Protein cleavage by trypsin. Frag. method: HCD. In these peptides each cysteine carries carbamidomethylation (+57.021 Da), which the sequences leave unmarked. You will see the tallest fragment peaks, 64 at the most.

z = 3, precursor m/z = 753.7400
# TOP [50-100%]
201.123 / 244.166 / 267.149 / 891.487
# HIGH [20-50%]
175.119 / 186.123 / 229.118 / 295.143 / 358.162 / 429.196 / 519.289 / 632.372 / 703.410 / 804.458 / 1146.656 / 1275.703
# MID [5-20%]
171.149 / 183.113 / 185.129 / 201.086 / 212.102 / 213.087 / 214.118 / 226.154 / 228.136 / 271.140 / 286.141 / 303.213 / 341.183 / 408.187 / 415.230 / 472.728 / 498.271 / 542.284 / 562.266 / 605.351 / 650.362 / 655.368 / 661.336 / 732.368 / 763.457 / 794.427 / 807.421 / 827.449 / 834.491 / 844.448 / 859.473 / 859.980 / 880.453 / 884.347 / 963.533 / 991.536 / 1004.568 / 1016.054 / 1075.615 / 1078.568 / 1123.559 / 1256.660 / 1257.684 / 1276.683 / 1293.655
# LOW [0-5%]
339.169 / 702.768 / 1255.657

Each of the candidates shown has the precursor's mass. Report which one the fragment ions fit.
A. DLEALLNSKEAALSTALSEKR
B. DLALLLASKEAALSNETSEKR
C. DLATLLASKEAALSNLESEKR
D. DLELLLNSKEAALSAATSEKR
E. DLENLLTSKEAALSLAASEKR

A, peptide DLEALLNSKEAALSTALSEKR.

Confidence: fairly confident, 90%
Annotated peaks:
175.119  y1
185.129  int(AL)
201.086  int(EA)
201.123  a2
228.136  int(LN)
229.118  b2
303.213  y2
358.162  b3
415.230  y3-NH3
429.196  b4
519.289  y4
542.284  b5
632.372  y5
655.368  b6
703.410  y6
794.427  y15-NH3++
804.458  y7
859.473  y16++
859.980  y16++ iso1
891.487  y8
1004.568  y9
1016.054  y19++
1075.615  y10
1146.656  y11
1255.657  b12
1256.660  b12 iso1
1257.684  y12-H2O
1275.703  y12